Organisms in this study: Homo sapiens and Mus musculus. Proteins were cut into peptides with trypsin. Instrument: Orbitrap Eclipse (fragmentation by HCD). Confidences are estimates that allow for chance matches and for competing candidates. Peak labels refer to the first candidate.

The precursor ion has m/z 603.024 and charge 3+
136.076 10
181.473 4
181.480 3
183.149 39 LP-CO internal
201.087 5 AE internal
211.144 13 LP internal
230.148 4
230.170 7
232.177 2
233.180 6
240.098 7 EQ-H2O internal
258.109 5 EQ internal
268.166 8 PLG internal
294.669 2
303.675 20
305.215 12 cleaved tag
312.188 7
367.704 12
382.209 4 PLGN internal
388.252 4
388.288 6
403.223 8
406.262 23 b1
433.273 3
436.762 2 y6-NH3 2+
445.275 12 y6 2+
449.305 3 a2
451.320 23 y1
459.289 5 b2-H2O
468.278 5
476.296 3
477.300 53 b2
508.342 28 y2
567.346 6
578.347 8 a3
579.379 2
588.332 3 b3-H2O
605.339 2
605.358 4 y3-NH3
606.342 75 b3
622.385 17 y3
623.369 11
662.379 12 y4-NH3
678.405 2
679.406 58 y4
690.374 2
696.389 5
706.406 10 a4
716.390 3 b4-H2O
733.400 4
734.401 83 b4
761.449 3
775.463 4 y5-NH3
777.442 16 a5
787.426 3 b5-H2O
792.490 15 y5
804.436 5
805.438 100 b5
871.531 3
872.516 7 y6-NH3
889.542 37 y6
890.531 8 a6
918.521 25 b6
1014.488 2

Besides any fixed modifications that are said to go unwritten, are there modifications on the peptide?
Affirmative: a TMTpro tag on the N-terminus and a TMTpro tag on K12.

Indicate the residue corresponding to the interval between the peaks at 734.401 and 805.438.
Delta = 71.037; match: alanine (A) (residue mass 71.037).

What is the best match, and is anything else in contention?
[TMTpro]-TAEQALPLGNGK[TMTpro]
Confidence in the match: 99%
Lower-ranked matches: none